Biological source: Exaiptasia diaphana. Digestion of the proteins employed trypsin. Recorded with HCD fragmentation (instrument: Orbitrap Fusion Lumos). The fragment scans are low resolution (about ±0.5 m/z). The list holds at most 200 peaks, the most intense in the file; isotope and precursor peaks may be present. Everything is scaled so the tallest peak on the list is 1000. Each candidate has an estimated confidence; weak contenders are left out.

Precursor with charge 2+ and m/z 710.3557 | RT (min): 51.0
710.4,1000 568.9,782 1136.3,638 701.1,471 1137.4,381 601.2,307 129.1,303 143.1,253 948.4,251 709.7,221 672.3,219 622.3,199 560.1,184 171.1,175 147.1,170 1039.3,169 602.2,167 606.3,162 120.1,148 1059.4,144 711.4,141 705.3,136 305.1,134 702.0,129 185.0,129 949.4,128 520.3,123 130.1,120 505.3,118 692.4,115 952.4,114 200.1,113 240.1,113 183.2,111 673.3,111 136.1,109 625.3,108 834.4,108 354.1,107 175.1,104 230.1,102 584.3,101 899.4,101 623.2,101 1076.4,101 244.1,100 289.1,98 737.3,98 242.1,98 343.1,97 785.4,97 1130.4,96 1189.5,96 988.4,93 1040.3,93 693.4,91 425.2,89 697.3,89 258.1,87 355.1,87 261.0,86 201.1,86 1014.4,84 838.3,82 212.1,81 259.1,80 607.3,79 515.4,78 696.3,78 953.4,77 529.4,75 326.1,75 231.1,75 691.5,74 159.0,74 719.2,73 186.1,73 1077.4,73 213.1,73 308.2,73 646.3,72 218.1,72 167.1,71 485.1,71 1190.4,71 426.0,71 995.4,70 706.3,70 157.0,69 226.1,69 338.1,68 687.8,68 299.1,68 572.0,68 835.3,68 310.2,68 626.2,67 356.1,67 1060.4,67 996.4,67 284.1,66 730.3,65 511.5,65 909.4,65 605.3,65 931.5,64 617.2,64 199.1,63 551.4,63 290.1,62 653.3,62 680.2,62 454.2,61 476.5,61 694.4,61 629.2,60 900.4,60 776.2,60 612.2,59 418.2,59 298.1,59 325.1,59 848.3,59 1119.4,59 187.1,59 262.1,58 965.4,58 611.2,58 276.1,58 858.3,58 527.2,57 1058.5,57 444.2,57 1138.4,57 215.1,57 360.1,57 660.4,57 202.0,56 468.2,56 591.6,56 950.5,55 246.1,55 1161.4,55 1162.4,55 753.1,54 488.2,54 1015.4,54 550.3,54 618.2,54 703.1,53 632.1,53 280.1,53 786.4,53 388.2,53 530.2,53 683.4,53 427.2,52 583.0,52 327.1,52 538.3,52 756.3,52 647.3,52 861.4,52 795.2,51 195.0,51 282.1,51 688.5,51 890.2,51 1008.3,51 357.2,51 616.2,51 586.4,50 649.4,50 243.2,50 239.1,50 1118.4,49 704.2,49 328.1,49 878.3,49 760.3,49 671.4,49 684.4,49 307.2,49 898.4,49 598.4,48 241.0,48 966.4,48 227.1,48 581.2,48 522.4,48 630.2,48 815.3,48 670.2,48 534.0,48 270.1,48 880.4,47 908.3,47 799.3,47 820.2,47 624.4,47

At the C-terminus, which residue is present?
Arginine, R.

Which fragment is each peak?
175.1 → y1 +R
338.1 → y2 +Y
485.1 → y3 +F
622.3 → y4 +H
737.3 → y5 +D
838.3 → y6 +T
952.4 → y7 +N
1039.3 → y8 +S
520.3 → y8^2
1136.3 → y9 +P
568.9 → y9^2
171.1 → b2 +GL
284.1 → b3 +L
683.4 → b7
157.0 → y1-H2O
1118.4 → y9-H2O
143.1 → a2
701.1 → prec-H2O^2
120.1 → Imm-F
136.1 → Imm-Y
623.2 → y4+i
953.4 → y7+i
1040.3 → y8+i
1137.4 → y9+i

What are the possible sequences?
GLLPSNTDHFYR - 99%

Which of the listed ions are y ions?
y1, y2, y3, y4, y5, y6, y7, y8 and y9.

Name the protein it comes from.
Carbonic anhydrase (A0A913WTA9), residues 245 to 256; number of other genes with the same peptide: 1.

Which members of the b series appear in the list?
b2, b3 and b7.